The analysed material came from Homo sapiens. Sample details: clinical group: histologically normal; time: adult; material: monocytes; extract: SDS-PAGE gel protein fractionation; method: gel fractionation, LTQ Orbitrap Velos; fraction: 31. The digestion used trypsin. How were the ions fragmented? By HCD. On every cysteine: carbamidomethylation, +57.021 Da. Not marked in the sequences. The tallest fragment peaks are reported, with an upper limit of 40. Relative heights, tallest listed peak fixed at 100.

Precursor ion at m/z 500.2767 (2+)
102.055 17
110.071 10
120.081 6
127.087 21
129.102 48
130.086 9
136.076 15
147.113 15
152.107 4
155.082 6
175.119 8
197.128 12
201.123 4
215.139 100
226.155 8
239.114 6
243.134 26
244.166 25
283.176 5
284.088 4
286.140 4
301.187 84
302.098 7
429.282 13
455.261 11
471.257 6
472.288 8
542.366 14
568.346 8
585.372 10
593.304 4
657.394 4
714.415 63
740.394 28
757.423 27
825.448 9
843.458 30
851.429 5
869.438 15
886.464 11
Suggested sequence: [+43.0058]-IEGDLKGPK (prob. 0.50); alternatively [+43.0058]-LEGDLKGPK (prob. 0.50)
The sequence fits with Ile and with Leu.
Fragment assignments (top candidate): imm(E) = 102.055; GP-28 internal = 127.087; a1 = 129.102; y1-17 = 130.086; y1 = 147.113; GP internal = 155.082; y2-18 = 226.155; y2 = 244.166; y3-18 = 283.176; EGD-18 internal = 284.088; b2 = 286.140; y3 = 301.187; EGD internal = 302.098; y4 = 429.282; y5 = 542.366; y6 = 657.394; y7 = 714.415; y8-18 = 825.448; y8 = 843.458